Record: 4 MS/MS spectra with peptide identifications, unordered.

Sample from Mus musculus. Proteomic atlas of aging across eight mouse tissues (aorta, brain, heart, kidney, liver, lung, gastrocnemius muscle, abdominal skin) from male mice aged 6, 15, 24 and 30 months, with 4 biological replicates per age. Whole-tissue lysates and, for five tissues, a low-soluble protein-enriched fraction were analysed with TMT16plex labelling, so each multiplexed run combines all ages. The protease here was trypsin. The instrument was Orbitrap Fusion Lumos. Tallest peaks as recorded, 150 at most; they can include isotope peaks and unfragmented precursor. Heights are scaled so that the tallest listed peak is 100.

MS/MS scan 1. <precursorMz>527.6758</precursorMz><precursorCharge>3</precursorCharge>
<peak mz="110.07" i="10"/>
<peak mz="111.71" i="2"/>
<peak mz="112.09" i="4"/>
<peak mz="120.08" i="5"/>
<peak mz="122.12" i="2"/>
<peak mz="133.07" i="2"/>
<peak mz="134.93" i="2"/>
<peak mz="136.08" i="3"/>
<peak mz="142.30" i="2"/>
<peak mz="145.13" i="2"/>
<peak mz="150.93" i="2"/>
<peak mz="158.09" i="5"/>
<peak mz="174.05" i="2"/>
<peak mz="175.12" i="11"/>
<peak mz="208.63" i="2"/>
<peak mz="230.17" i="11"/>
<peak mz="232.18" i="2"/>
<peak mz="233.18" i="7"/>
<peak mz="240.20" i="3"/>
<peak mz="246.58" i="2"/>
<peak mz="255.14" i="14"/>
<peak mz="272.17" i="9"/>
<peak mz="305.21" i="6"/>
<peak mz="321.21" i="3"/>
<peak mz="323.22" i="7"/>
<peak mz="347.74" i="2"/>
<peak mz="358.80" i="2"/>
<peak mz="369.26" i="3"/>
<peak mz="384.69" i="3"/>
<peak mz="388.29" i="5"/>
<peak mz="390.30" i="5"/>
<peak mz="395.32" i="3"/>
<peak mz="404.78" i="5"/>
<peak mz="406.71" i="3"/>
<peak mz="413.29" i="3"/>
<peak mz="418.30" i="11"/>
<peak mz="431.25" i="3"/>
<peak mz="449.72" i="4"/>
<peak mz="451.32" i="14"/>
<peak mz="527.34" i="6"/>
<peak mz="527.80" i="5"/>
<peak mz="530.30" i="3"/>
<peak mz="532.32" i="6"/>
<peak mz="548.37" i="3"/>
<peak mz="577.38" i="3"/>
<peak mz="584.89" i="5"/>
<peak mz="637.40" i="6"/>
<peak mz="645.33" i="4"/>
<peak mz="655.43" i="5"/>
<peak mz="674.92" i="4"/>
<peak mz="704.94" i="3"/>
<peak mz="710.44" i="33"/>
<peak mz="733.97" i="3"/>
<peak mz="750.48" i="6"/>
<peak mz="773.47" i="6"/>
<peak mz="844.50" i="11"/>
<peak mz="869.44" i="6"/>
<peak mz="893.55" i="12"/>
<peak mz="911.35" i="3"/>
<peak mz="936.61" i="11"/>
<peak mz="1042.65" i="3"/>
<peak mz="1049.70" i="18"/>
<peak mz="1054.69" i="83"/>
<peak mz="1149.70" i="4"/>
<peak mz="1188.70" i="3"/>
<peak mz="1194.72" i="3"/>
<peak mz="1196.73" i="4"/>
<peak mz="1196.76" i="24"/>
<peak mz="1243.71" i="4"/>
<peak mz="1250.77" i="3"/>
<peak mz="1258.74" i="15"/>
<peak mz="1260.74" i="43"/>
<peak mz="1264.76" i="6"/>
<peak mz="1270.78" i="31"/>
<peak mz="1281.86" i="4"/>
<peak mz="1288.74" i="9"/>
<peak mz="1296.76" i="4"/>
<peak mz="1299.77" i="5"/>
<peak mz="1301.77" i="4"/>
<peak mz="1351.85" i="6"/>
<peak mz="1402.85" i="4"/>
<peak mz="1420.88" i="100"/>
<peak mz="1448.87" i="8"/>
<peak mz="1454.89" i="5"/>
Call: (tmtpro)-K(tmtpro)AQLFLPR (0.99)
Modified residues: a TMTpro tag on the N-terminus and a TMTpro tag on K1
Molecular formula: C62[13C]14H127N15[15N]4O16
Precursor mass error: -0.2 ppm
Cleavages seen: 7 of 7
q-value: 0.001
Annotation: [(175.12, "y1"), (272.17, "y2"), (532.32, "y4"), (773.47, "y6"), (844.50, "y7"), (369.26, "b1^2"), (404.78, "b2^2"), (936.61, "b3"), (1049.70, "b4"), (1196.76, "b5"), (655.43, "b6^2"), (158.09, "y1-NH3"), (255.14, "y2-NH3"), (112.09, "imm(R-NH3)"), (120.08, "imm(F)"), (305.21, "cleaved tag")]

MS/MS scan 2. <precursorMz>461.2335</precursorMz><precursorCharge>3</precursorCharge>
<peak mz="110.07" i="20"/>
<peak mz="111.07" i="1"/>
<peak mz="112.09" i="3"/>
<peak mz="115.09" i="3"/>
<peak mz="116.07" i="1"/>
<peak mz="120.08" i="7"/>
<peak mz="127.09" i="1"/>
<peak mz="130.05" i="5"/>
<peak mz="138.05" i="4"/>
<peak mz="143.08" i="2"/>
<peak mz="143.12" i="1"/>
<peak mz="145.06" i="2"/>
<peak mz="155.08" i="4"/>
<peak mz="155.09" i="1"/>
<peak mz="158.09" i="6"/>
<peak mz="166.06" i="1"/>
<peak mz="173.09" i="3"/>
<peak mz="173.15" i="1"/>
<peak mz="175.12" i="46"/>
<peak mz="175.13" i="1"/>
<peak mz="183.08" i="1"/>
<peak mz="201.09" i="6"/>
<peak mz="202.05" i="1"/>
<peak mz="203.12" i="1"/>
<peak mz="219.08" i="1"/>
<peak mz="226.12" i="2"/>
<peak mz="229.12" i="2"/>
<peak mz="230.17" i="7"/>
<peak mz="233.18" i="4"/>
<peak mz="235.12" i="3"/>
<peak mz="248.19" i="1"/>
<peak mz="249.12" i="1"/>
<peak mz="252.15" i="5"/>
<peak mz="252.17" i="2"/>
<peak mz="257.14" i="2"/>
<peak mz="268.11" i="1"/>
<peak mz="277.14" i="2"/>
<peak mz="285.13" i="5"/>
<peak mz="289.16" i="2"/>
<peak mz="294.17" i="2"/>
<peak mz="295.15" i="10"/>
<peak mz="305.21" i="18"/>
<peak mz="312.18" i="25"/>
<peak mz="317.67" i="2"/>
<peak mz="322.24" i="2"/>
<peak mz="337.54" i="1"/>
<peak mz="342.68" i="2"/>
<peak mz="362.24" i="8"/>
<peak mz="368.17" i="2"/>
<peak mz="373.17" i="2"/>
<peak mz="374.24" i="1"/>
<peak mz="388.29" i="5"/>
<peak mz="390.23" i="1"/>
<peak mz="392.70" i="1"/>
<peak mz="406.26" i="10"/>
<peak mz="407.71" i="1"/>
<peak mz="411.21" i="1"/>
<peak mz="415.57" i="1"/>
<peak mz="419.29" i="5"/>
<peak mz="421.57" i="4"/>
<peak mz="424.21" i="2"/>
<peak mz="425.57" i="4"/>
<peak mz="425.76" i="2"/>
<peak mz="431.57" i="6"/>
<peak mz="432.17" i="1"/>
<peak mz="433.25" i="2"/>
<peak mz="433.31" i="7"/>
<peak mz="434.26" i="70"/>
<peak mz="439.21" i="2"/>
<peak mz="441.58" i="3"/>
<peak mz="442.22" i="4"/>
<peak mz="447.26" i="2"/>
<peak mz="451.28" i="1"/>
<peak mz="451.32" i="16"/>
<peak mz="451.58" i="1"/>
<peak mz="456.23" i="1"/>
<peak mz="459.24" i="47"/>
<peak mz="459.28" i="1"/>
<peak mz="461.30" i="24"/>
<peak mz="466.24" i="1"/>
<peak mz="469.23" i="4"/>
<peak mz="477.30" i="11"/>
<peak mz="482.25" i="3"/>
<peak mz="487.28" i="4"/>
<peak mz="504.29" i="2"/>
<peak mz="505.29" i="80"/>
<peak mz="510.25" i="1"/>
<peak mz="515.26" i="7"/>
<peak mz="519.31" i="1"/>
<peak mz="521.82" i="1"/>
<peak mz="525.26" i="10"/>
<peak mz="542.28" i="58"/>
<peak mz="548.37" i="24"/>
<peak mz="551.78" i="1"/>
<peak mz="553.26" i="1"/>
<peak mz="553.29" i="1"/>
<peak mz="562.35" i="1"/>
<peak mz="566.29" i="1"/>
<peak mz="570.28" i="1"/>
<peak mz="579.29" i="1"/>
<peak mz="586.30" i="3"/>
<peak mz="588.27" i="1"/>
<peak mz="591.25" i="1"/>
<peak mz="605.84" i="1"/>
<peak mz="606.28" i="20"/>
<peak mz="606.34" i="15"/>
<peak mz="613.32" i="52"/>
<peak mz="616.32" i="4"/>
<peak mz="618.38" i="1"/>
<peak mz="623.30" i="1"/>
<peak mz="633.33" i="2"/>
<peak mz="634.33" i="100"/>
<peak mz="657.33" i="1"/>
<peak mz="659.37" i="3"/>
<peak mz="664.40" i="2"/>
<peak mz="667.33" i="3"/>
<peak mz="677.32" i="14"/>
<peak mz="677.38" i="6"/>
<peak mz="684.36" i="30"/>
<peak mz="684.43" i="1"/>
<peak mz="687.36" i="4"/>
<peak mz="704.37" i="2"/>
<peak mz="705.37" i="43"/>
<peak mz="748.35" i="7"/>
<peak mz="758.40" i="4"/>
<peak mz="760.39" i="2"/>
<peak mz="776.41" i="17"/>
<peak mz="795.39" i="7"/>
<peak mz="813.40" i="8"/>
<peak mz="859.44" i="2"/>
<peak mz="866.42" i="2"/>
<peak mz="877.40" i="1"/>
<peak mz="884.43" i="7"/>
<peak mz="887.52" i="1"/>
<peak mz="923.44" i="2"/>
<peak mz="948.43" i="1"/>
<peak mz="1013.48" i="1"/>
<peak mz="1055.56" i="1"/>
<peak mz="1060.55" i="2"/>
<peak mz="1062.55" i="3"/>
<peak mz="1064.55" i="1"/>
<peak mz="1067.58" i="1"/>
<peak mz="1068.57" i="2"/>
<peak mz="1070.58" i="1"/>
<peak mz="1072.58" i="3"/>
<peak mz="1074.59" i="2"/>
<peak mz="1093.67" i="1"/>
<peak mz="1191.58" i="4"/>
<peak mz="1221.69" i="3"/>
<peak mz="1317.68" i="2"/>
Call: (tmtpro)-EAEAAM(ox)FHR (0.99)
Modified residues: a TMTpro tag on the N-terminus and oxidation on M6
Molecular formula: C53[13C]7H93N15[15N]2O18S
Precursor mass error: +0.4 ppm
Cleavages seen: 8 of 8
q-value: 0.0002
Annotation: [(175.12, "y1"), (312.18, "y2"), (459.24, "y3"), (606.28, "y4"), (677.32, "y5"), (748.35, "y6"), (877.40, "y7"), (948.43, "y8"), (434.26, "b1"), (505.29, "b2"), (634.33, "b3"), (705.37, "b4"), (776.41, "b5"), (923.44, "b6"), (158.09, "y1-NH3"), (294.17, "y2-H2O"), (295.15, "y2-NH3"), (442.22, "y3-NH3"), (542.28, "y4-CH4SO"), (588.27, "y4-H2O"), (613.32, "y5-CH4SO"), (684.36, "y6-CH4SO"), (813.40, "y7-CH4SO"), (884.43, "y8-CH4SO"), (487.28, "b2-H2O"), (616.32, "b3-H2O"), (687.36, "b4-H2O"), (758.40, "b5-H2O"), (859.44, "b6-CH4SO"), (406.26, "a1"), (477.30, "a2"), (606.34, "a3"), (677.38, "a4"), (115.09, "internal AA-CO"), (143.08, "internal AA"), (173.09, "internal AE-CO"), (183.08, "internal AE-H2O"), (201.09, "internal AE"), (219.08, "internal AM(ox)"), (257.14, "internal FH-CO"), (285.13, "internal FH"), (432.17, "internal M(ox)FH"), (110.07, "imm(H)"), (112.09, "imm(R-NH3)"), (120.08, "imm(F)"), (305.21, "cleaved tag"), (111.07, "imm(H)+i")]

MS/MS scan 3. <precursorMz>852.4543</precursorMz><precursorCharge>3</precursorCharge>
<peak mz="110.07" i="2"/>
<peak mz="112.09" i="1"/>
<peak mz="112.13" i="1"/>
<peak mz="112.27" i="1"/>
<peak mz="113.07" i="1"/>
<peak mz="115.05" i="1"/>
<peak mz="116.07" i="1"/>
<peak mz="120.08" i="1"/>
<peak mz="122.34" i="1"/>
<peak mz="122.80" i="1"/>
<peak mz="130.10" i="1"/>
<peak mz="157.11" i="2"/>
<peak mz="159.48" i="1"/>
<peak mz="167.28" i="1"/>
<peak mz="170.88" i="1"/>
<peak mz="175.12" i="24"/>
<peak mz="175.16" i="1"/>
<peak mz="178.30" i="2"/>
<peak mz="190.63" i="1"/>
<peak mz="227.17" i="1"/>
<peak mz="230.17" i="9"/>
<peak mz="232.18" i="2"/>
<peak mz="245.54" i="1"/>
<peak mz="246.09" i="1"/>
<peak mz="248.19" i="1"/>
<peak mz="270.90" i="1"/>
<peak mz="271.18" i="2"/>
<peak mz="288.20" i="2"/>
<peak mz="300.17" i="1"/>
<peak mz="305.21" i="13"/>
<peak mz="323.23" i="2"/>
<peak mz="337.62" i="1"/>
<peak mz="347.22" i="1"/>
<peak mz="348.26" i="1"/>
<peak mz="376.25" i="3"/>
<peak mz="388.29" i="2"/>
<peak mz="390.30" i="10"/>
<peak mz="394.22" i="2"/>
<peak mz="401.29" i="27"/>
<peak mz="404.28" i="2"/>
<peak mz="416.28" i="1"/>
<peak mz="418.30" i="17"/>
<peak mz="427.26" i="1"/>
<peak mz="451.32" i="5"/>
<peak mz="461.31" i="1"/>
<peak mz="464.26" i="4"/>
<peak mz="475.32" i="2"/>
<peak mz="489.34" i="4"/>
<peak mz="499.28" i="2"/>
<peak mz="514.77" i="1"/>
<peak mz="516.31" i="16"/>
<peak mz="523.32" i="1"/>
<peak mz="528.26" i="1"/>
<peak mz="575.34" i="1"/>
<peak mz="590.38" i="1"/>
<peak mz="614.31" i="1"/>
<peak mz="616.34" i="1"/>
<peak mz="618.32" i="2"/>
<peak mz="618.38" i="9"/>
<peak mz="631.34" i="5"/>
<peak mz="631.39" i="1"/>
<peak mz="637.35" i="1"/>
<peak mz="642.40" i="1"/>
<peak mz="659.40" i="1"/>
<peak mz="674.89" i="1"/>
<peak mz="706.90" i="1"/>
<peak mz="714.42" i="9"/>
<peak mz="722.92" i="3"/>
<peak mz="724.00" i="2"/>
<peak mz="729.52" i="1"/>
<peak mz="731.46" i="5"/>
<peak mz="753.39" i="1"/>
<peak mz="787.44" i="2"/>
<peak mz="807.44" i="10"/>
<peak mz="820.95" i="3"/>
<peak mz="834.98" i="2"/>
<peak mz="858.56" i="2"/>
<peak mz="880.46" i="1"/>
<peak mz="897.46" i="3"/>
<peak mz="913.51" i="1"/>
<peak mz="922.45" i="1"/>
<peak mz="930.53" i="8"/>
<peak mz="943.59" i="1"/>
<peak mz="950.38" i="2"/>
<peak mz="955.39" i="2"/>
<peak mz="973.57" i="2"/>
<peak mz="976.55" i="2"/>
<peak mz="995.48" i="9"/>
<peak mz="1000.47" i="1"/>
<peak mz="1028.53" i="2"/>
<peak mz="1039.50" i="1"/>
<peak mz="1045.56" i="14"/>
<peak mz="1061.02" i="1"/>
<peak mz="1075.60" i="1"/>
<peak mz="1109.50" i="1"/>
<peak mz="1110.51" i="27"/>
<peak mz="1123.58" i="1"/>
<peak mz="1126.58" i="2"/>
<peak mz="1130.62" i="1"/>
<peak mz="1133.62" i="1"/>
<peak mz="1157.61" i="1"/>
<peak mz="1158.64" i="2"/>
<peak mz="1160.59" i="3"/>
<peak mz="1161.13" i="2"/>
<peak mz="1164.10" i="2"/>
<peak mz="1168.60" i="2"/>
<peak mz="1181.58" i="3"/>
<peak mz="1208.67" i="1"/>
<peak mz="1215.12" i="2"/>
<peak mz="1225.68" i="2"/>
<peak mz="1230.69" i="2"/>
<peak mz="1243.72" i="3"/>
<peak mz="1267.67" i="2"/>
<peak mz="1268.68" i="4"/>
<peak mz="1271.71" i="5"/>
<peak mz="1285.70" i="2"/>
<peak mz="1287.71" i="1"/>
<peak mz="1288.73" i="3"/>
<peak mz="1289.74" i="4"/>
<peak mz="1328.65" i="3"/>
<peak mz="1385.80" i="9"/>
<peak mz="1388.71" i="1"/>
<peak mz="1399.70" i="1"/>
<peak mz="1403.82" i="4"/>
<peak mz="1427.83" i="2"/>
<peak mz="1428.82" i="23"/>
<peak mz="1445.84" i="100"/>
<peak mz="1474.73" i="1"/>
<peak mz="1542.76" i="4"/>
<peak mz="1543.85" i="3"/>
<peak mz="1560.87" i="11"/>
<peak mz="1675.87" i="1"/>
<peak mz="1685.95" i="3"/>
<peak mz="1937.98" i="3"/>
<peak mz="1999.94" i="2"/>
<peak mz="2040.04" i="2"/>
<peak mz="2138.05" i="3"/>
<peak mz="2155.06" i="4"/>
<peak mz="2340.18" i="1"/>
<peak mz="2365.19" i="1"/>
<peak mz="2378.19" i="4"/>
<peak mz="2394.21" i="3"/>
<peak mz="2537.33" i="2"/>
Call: [+304.2071]-IAELC[+45.9877]DDPK[+304.2071]ERDDILR (0.90)
Annotation: [(175.12, "y1"), (288.20, "y2"), (401.29, "y3"), (516.31, "y4"), (631.34, "y5"), (787.44, "y6"), (394.22, "y6^2"), (674.89, "y8^2"), (1445.84, "y9"), (1560.87, "y10"), (1937.98, "y13"), (2138.05, "y15"), (418.30, "b1"), (489.34, "b2"), (618.38, "b3"), (731.46, "b4"), (880.46, "b5"), (995.48, "b6"), (1110.51, "b7"), (2040.04, "b12"), (2155.06, "b13"), (157.11, "y1-H2O"), (271.18, "y2-NH3"), (499.28, "y4-NH3"), (614.31, "y5-NH3"), (1427.83, "y9-H2O"), (1428.82, "y9-NH3"), (714.42, "y9-H2O^2"), (1543.85, "y10-NH3"), (1061.02, "y15-NH3^2"), (390.30, "a1"), (590.38, "a3"), (227.17, "internal IL"), (659.40, "internal PK[+304.2071]E"), (930.53, "internal PK[+304.2071]ERD"), (1045.56, "internal PK[+304.2071]ERDD"), (112.09, "imm(R-NH3)"), (305.21, "cleaved tag")]

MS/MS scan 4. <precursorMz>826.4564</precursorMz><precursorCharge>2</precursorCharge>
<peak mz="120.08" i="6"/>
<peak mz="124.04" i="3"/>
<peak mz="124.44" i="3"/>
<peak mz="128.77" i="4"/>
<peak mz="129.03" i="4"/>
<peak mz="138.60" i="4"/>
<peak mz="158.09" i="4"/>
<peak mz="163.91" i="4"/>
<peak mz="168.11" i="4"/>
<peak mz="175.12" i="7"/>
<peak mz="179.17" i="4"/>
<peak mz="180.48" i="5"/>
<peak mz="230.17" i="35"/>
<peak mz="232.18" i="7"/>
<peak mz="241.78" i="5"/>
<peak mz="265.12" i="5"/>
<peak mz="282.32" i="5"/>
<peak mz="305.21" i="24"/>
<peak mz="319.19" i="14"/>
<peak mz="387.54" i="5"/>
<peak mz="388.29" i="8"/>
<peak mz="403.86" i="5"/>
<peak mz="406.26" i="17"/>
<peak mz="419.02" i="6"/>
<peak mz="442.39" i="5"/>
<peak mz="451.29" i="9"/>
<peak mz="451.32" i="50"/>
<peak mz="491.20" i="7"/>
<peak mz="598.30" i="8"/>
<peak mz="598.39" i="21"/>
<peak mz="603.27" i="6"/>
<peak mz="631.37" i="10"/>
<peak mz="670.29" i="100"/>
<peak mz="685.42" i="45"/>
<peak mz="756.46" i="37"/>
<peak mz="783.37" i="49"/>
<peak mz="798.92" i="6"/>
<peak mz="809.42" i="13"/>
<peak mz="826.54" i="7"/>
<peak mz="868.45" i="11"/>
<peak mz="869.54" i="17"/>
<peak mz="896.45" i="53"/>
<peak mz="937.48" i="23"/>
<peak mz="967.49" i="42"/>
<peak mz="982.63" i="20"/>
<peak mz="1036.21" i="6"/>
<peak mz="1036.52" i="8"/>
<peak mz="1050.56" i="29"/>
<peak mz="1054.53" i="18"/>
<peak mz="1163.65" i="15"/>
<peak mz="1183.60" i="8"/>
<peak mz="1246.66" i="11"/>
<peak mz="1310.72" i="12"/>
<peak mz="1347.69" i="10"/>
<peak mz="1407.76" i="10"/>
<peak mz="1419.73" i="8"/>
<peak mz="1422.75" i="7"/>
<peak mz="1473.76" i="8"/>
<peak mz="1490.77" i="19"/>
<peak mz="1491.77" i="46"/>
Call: [+304.2071]-TC[+45.9877]DLLASFK[+304.2071] (0.90)
Annotation: [(451.32, "y1"), (598.39, "y2"), (685.42, "y3"), (756.46, "y4"), (869.54, "y5"), (982.63, "y6"), (1246.66, "y8"), (406.26, "b1"), (670.29, "b3"), (783.37, "b4"), (896.45, "b5"), (967.49, "b6"), (1054.53, "b7"), (1036.52, "b7-H2O"), (868.45, "a5"), (491.20, "internal C[+45.9877]DLL"), (120.08, "imm(F)"), (305.21, "cleaved tag")]